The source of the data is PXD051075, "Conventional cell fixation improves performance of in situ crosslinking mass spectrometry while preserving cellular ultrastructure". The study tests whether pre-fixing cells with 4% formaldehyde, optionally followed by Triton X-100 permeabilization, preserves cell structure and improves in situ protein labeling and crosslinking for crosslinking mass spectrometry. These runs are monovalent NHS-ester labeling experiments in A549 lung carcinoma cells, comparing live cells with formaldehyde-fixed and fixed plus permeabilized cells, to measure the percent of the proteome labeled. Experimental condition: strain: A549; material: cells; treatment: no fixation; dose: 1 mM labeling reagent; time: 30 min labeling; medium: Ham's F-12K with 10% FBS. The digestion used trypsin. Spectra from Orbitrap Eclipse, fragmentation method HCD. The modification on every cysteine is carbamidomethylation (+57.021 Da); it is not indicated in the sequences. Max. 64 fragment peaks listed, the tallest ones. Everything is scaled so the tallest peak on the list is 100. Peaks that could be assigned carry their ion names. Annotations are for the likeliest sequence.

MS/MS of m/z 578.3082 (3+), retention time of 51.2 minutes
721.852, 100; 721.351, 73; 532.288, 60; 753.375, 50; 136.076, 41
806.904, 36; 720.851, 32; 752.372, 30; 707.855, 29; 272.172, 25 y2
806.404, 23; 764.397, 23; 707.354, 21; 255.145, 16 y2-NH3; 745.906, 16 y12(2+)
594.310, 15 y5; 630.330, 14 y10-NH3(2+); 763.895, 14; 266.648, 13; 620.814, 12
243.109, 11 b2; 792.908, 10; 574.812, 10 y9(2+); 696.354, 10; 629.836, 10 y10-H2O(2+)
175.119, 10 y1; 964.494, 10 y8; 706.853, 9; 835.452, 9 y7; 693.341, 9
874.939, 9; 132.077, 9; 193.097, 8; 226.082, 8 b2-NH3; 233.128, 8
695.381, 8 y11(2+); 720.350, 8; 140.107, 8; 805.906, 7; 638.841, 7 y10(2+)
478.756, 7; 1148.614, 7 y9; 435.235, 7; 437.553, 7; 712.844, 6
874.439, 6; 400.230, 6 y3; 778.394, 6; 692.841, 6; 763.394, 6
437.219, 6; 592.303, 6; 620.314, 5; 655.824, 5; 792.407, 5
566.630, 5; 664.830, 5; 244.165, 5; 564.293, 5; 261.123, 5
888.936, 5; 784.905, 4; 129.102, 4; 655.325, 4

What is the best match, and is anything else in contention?
NQTLQK(prop)EIQGHQPR, 0.90

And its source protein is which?
Spectrin beta chain, non-erythrocytic 1 (SPTBN1, Q01082, Homo sapiens), residues 1527 to 1540.

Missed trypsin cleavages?
None.

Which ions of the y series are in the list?
y1, y2, y3, y5, y7, y8, y9, y10, y11 and y12.